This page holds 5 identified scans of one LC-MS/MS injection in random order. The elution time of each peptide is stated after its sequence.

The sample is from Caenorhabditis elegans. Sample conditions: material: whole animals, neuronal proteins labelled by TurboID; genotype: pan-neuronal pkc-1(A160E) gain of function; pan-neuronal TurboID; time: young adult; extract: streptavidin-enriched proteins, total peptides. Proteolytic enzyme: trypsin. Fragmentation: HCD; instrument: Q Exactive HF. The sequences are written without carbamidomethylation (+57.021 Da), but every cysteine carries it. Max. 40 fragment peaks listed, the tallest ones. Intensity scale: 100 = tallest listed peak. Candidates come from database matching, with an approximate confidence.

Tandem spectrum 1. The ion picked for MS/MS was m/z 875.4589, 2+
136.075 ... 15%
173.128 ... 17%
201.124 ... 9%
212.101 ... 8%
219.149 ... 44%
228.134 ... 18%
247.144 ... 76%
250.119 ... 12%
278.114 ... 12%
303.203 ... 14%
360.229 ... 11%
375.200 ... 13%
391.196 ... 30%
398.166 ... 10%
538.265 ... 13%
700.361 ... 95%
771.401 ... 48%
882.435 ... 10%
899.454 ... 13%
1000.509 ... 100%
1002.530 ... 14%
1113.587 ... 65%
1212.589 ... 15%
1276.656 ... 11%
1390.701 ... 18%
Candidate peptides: {"VFINYITQAPNADGVK": "firm, 99%"}
Assignments:
y10 1000.51
y7 700.36
b2 247.14
y11 1113.59
y8 771.40
a2 219.15
INY internal 391.20
IN internal 228.13
y13 1390.70
imm Y 136.08
y3 303.20
y9 899.45
FINY internal 538.27
NY internal 278.11
NY-CO internal 250.12
y12 1276.66
b3 360.23
PNAD internal 398.17
y9-NH3 882.44
PN internal 212.10
Retention time: 104.2 min

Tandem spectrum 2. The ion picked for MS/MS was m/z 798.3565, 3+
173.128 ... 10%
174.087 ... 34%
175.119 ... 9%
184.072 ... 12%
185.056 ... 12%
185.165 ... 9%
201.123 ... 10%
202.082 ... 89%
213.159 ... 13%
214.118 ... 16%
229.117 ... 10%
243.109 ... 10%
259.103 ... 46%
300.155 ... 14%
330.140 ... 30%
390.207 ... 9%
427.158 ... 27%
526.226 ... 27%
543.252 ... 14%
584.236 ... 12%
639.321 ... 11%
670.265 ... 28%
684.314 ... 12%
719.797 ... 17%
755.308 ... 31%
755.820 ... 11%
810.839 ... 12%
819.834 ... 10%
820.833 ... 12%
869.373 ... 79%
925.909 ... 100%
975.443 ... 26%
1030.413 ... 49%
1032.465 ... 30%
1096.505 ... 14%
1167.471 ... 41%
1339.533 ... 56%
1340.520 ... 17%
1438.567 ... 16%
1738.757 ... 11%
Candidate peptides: {"NSGANVIVEAVGDHGCEYMTGGR": "firm, 99%"}
Assignments:
y17 2+ 925.91
b2 202.08
y16 2+ 869.37
y9 1030.41
b3 259.10
y10 1167.47
a2 174.09
y14 2+ 755.31
y19 2+ 1032.47
b4 330.14
y12 2+ 670.27
b5-NH3 427.16
b6-NH3 526.23
y18 2+ 975.44
y13 2+ 719.80
NV internal 214.12
y13 1438.57
y21 2+ 1096.51
b6 543.25
VEA internal 300.16
VI internal 213.16
y6 684.31
b2-H2O 184.07
b2-NH3 185.06
y10 2+ 584.24
y15-H2O 2+ 810.84
GAN internal 243.11
VE-CO internal 201.12
y15 2+ 819.83
VE internal 229.12
y4 390.21
VI-CO internal 185.17
y1 175.12
Retention time: 103.7 min

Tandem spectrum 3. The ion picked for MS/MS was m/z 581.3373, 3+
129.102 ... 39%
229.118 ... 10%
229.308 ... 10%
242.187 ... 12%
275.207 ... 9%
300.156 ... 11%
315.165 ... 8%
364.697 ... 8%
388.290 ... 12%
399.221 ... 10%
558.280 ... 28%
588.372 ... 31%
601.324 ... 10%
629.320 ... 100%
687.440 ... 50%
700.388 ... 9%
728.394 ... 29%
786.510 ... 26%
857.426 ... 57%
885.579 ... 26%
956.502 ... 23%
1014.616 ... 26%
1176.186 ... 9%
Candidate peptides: {"RGVMNAVEVVVAELKK": "firm, 99%"}
Assignments:
b6 629.32
b8 857.43
y6 687.44
y1-H2O 129.10
y5 588.37
b7 728.39
b5 558.28
y9 1014.62
y7 786.51
y8 885.58
b9 956.50
LK internal 242.19
y3 388.29
AVE internal 300.16
a6 601.32
AVEV internal 399.22
VE internal 229.12
y2 275.21
a7 700.39
b6 2+ 315.17
b7 2+ 364.70
Retention time: 138.8 min

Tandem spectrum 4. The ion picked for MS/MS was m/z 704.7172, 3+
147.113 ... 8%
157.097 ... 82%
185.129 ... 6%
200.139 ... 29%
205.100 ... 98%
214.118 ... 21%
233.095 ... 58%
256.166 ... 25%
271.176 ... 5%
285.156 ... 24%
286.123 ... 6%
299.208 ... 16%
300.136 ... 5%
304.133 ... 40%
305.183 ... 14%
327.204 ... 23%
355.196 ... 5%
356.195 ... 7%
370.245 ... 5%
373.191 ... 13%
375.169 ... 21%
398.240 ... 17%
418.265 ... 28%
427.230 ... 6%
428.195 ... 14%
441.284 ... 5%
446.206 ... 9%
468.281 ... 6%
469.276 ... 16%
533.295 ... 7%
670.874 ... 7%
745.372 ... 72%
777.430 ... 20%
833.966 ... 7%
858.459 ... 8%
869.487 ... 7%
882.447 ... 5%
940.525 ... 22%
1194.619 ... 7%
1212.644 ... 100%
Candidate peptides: {"TMAAAIAAAKPSGLLPDDLGTK": "firm, 99%"}
Assignments:
y12 1212.64
a2 205.10
y7 745.37
b2 233.10
b3 304.13
AK internal 200.14
y4 418.27
AAI internal 256.17
AAAI internal 327.20
y20 2+ 940.53
b4 375.17
AAA internal 214.12
y16 2+ 777.43
b5-H2O 428.20
y3 305.18
y7 2+ 373.19
b5 446.21
y8 858.46
y1 147.11
y17 2+ 833.97
y18 2+ 869.49
y13 2+ 670.87
y5 533.30
y12-H2O 1194.62
PSGLL internal 468.28
AI internal 185.13
b3-H2O 286.12
PSGL internal 355.20
AAK internal 271.18
Retention time: 110.6 min

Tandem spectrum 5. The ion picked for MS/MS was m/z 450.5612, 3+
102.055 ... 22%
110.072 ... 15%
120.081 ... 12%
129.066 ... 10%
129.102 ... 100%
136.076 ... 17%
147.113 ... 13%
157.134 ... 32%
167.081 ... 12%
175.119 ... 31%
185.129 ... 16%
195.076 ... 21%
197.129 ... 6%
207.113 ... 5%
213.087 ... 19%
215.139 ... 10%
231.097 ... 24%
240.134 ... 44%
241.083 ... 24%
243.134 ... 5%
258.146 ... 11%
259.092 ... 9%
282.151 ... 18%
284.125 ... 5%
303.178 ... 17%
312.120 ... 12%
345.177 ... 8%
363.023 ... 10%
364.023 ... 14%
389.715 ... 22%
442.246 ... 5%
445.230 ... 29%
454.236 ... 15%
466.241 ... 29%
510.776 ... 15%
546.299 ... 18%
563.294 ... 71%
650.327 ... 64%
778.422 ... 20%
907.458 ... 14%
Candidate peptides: {"EEALEKSPYQR": "firm, 99%"}
Assignments:
y4 563.29
y5 650.33
EK-H2O internal 240.13
AL-CO internal 157.13
y1 175.12
y3 466.24
y7-H2O 2+ 445.23
b2-H2O 241.08
a2 231.10
a1 102.06
y6 2+ 389.72
y6 778.42
y9 2+ 546.30
y4 2+ 282.15
y2 303.18
imm Y 136.08
AL internal 185.13
y7 2+ 454.24
y8 2+ 510.78
y7 907.46
b3-H2O 312.12
EK internal 258.15
LE-CO internal 215.14
b2 259.09
EKS internal 345.18
LE internal 243.13
Retention time: 63.7 min